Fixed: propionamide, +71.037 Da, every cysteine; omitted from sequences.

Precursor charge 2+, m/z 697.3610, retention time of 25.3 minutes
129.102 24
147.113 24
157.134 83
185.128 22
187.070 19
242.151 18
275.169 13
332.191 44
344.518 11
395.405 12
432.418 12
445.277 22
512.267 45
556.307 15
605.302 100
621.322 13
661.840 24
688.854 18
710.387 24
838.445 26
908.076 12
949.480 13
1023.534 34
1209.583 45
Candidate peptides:
#1 AIGEGQQHQLGGAK (99%)
PTMs: none; Intensity explained: 91%; Bonds covered: 10 of 13; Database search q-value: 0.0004; From protein: Fibrinogen gamma-B chain (FGG, P12799); Organism: Bos taurus; Measured neutral mass: 1392.707 Da; Order taken from the database: G5-Q6, H8-Q9, G12-A13
Interpreted peaks: 129.102 (y(1)-H2O), 147.113 (y(1)), 157.134 (a(2)), 185.128 (b(2)), 187.070 (internal-GE), 242.151 (b(3)), 275.169 (y(3)), 332.191 (y(4)), 445.277 (y(5)), 512.267 (y(10)++), 556.307 (y(6)-NH3), 605.302 (y(12)++), 661.840 (y(13)++), 688.854 (precursor-NH3++), 710.387 (y(7)), 838.445 (y(8)), 949.480 (y(9)-NH3), 1023.534 (y(10)), 1209.583 (y(12))

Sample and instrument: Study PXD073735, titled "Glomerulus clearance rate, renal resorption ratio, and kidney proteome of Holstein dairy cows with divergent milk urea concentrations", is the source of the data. Sample organism: Bos taurus. Conditions of this sample: strain: German Holstein; material: kidney cortex and medulla; medium: total mixed ration, 15% crude protein. Peptides were produced with trypsin as the protease. The spectra were recorded on Q Exactive HF.